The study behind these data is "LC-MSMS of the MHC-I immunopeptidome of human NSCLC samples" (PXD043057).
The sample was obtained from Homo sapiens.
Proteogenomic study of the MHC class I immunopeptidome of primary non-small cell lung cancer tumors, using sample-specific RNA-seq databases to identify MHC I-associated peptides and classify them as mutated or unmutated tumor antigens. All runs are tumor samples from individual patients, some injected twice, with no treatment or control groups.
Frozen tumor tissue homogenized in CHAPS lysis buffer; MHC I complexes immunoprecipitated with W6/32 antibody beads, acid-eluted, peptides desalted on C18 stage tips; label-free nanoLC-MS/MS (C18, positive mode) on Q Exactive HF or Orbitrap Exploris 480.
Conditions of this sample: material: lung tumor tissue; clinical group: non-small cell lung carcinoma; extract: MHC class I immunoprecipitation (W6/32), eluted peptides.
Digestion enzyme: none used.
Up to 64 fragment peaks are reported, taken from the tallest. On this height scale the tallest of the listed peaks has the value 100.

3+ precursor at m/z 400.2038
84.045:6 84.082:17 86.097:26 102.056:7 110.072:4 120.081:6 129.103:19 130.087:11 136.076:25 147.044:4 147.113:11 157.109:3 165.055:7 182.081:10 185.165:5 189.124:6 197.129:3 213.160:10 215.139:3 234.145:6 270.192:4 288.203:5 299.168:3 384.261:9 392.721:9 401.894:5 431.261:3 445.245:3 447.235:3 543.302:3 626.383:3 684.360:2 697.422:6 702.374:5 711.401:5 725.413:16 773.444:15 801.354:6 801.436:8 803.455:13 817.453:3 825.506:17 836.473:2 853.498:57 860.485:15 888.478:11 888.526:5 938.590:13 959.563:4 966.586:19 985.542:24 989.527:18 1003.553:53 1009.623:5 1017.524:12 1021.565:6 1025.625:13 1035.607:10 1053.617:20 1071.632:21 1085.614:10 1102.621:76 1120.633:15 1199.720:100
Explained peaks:
y(1) +Y 182.081
b(2)^2 +RR 157.109
b(6) 725.413
b(7) +Y 888.478
b(8) +E 1017.524
a(6) 697.422
a(7) 860.485
a(8) 989.527
immonium E-18 84.045
immonium E 102.056
immonium Y 136.076
Potential peptides:
* RRQNVAYEY	0.90
Modifications: none
Monoisotopic mass: 1197.5891 Da
Precursor mass error: +0.4 ppm
Bonds covered: 4 of 8
From protein: Ras GTPase-activating-like protein IQGAP1 (IQGAP1, P46940)
Location: 35-43
Neutral mass: 1197.590 Da